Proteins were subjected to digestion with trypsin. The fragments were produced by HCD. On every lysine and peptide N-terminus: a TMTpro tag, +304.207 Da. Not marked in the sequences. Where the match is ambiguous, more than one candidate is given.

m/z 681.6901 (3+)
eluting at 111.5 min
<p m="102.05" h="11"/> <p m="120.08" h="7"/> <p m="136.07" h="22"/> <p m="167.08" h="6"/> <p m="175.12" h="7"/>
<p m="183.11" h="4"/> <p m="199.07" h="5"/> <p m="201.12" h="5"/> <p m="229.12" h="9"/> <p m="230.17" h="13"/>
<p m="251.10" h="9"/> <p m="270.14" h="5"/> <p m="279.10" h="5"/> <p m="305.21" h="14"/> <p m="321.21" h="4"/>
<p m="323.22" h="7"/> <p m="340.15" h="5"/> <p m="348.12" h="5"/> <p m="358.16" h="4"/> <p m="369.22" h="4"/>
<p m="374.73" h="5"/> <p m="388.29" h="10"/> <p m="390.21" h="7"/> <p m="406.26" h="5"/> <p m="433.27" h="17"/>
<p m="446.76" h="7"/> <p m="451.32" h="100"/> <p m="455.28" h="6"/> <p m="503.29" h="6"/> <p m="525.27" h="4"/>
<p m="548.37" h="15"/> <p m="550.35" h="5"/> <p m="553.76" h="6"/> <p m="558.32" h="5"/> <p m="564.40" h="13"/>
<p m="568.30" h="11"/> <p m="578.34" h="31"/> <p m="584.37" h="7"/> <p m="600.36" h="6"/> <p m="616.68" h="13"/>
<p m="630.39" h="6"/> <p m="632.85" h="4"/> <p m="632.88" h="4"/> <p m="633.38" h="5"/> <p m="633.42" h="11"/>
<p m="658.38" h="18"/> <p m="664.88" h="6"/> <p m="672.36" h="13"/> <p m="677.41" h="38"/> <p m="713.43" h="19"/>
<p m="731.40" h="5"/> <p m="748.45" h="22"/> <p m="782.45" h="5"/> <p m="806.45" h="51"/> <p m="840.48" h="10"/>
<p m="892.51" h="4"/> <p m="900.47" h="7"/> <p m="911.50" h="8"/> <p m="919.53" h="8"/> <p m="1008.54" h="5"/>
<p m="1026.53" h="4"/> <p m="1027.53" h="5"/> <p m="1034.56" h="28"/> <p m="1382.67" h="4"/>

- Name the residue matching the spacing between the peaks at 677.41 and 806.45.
  The separation is 129.04, consistent with glutamate (E) at residue mass 129.04.

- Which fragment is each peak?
  451.32 -> y1 +K | 564.40 -> y2 +L | 731.40 -> y3 +S(+79.97) | 406.26 -> b1 +T | 578.34 -> b3 +TA | 677.41 -> b4 +V | 806.45 -> b5 +E | 919.53 -> b6 +I | 1034.56 -> b7 +D | 633.42 -> y3-H3PO4 | 748.45 -> y4-H3PO4 | 374.73 -> y4-H3PO4^2 | 1026.53 -> y6-H3PO4 | 550.35 -> a3 | 201.12 -> int VE-CO | 229.12 -> int VE | 251.10 -> int DY-CO | 279.10 -> int DY | 340.15 -> int EID-H2O | 358.16 -> int EID | 102.05 -> immonium E | 136.07 -> immonium Y | 305.21 -> whole tag | 1027.53 -> y6-H3PO4 M+1

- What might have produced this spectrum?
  {"TTAVEIDYDS(+79.97)LK": 0.99}